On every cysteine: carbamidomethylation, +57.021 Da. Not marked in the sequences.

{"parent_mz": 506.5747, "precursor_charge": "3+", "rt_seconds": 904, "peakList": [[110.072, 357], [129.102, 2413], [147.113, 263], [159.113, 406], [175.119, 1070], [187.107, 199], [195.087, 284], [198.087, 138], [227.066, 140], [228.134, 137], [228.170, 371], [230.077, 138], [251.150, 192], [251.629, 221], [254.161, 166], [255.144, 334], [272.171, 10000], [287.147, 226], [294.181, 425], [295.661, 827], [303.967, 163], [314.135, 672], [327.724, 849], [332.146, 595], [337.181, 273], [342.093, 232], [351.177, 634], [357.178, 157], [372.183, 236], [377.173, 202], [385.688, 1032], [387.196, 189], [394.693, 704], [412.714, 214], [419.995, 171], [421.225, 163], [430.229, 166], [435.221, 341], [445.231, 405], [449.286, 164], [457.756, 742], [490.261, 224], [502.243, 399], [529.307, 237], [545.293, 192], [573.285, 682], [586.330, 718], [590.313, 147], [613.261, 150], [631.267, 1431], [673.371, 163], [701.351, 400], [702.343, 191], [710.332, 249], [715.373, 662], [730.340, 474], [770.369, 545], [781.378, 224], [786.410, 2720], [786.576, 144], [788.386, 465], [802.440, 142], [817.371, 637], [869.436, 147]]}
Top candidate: GHHIGAQSVEDDPR (near certain, 99%)
Modified residues: none
Elemental formula: C62H96N22O23
Calculated mass: 1516.7019 Da
Bonds covered: 11 of 13
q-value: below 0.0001
Source protein: Nebulin (Neb, A0A571BF58)
Protein positions: 4013-4026
Species: Mus musculus
Neutral mass: 1516.702 Da
Stretches of unproven order: G1-H2, E10-D11
Matched peaks: {"immonium H": 110.072, "int SV-CO": 159.113, "y_1": 175.119, "int SV": 187.107, "b_2": 195.087, "int HI": 251.150, "b_5 2+": 251.629, "y_2-H2O": 254.161, "y_2-NH3": 255.144, "y_2": 272.171, "b_6 2+": 287.147, "b_3-H2O": 314.135, "b_3": 332.146, "b_7 2+": 351.177, "b_8-H2O 2+": 385.688, "y_3": 387.196, "b_8 2+": 394.693, "b_9-H2O 2+": 435.221, "b_4": 445.231, "b_5": 502.243, "a_6": 545.293, "b_6": 573.285, "y_5-H2O": 613.261, "y_5": 631.267, "b_7": 701.351, "y_6": 730.340, "b_8-H2O": 770.369, "b_8": 788.386, "y_7": 817.371, "b_9-H2O": 869.436}

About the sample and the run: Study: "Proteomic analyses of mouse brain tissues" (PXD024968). Organism of origin: Mus musculus. The enzyme used for digestion was trypsin. MS instrument: Q Exactive HF | fragmentation: HCD.